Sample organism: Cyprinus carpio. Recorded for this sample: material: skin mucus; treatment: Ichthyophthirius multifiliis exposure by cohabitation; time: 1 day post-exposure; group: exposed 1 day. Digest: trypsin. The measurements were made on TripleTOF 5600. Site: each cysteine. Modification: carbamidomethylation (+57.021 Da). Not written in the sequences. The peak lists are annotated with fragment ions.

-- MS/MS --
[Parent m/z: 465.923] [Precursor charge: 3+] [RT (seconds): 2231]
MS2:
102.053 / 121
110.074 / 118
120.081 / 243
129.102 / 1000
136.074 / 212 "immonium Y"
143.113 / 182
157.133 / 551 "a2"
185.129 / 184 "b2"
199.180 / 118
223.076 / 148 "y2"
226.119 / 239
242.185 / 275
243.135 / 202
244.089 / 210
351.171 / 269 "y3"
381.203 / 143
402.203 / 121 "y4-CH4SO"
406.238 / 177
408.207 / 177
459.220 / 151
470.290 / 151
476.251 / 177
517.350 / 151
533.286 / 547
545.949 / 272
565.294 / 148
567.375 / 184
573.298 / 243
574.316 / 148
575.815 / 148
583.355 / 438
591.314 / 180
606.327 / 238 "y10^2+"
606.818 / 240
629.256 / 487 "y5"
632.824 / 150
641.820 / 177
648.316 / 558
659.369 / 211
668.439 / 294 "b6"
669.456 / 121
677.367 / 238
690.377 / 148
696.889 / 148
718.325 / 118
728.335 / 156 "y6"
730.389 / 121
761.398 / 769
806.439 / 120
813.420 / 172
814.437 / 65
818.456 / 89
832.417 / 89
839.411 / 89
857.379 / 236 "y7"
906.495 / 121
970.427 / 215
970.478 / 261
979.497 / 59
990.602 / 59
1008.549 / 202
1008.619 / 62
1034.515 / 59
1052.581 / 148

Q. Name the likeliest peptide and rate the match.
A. AIIKLEVYDKM(ox)G (prob. 99%)